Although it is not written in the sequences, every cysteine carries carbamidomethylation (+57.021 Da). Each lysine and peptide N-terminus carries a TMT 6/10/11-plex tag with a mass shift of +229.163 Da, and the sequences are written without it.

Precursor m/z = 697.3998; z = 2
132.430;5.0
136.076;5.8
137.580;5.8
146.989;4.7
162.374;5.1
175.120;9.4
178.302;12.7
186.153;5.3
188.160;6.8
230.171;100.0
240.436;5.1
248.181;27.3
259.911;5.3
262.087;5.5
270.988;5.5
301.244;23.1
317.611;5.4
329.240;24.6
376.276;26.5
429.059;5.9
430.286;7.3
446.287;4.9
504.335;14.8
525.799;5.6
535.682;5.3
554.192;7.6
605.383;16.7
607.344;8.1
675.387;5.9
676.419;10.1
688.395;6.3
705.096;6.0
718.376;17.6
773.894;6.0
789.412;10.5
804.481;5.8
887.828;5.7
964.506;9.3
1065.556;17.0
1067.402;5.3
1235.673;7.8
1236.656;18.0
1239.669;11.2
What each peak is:
y1 +K 376.28
y2 +Q 504.34
y3 +T 605.38
y4 +A 676.42
y5 +Q 804.48
y6 +C 964.51
y7 +T 1065.56
b1 +V 329.24
b2 +T 430.29
b4 +CQ 718.38
b5 +A 789.41
a1 301.24
prec-H2O^2 688.40
whole tag 230.17
ID: VTCQATQK (prob. 0.99)
Modified residues: only the fixed ones; Monoisotopic mass: 1392.7801 Da; Share of listed intensity explained: 57%; Protein: Selenocysteine insertion sequence-binding protein 2-like (Secisbp2l, Q6A098); Position in protein: 313-320

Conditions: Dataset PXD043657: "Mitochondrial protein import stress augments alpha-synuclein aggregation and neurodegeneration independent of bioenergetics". The sample was obtained from Mus musculus. Sample details: material: spinal cord, Triton X-100 insoluble fraction; extract: 0.5% Triton X-100 insoluble fraction. Digestion: trypsin. The spectra were recorded on Orbitrap Fusion Lumos.